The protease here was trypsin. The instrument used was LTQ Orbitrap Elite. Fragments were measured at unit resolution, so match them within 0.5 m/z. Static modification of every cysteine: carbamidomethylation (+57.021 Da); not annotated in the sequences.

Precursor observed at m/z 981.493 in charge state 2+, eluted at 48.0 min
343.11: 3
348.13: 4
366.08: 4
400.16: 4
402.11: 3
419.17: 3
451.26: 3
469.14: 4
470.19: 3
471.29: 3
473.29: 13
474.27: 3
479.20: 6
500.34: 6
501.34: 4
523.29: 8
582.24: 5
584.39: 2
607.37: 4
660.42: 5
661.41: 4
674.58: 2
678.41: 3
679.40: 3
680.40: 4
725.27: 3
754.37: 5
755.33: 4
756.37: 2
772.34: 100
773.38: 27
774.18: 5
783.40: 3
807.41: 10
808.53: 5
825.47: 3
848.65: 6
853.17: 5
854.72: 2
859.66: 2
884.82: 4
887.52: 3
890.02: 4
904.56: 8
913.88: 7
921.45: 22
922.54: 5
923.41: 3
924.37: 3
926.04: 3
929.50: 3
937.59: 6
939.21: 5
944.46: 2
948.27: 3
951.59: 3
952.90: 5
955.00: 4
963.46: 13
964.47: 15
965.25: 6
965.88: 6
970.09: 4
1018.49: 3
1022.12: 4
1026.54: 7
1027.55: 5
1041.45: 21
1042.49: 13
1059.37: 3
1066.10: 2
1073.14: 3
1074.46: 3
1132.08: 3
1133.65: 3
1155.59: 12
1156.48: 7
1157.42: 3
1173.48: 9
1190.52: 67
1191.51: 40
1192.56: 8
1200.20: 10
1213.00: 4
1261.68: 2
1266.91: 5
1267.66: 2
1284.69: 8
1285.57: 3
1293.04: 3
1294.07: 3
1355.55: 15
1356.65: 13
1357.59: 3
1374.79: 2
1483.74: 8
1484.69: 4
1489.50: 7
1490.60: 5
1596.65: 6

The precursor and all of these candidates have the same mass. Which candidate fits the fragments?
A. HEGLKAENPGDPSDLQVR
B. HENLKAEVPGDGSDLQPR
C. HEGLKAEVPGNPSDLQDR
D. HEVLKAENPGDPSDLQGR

The answer is D. Compare the matched b and y ions: 3 for A, 10 for B, 6 for C and 21 for D.

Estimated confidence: very high, 99%
Identified fragments: 343.11 y3-NH3; 348.13 b3-H2O; 366.08 b3; 451.26 a4; 473.29 y4; 474.27 y4 isotope; 479.20 b4; 607.37 b5; 660.42 b6-H2O; 678.41 b6; 754.37 y7-H2O; 772.34 y7; 773.38 y7 isotope; 807.41 b7; 808.53 b7 isotope; 887.52 y8; 921.45 b8; 922.54 b8 isotope; 944.46 y9; 1018.49 b9; 1041.45 y10; 1042.49 y10 isotope; 1155.59 y11; 1156.48 y11 isotope; 1173.48 b11-NH3; 1190.52 b11; 1191.51 b11 isotope; 1355.55 y13; 1374.79 b13; 1483.74 y14; 1484.69 y14 isotope